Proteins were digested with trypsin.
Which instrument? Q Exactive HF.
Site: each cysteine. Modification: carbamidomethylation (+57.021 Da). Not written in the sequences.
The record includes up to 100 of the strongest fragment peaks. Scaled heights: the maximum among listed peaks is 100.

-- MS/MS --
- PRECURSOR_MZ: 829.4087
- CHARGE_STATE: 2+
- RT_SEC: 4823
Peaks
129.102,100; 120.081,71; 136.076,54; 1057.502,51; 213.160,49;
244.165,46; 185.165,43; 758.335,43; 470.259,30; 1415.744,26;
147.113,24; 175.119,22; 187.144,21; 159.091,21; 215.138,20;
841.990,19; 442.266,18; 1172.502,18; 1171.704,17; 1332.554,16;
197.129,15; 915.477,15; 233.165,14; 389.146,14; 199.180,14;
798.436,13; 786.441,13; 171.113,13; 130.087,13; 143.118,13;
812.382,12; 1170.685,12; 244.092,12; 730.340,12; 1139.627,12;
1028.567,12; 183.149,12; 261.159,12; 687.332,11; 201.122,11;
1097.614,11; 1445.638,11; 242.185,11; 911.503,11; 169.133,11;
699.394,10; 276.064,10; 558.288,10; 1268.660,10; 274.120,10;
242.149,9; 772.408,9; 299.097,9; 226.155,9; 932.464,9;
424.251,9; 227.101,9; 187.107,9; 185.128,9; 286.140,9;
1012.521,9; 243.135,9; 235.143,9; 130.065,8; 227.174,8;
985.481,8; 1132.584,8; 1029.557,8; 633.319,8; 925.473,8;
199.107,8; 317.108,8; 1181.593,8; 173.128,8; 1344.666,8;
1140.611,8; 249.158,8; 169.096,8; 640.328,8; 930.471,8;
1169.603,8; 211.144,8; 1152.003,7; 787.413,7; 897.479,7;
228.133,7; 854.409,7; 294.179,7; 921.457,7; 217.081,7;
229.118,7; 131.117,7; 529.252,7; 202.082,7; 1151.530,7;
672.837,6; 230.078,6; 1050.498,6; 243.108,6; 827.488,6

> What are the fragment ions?
147.113 y1+ +K
294.179 y2+ +F
558.288 y4+ +TY
687.332 y5+ +E
1057.502 y8+ +PCI
529.252 y8++
1332.554 y10+ +CD
1445.638 y11+ +I
213.160 b2+ +LV
129.102 y1-H2O+
130.087 y1-NH3+
185.165 a2+
389.146 int(ICD)
120.081 imm(F)
136.076 imm(Y)

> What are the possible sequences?
LVICDPCIETYFK (prob. 0.90)

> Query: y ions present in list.
y1, y2, y4, y5, y8, y10 and y11.

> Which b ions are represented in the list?
b2.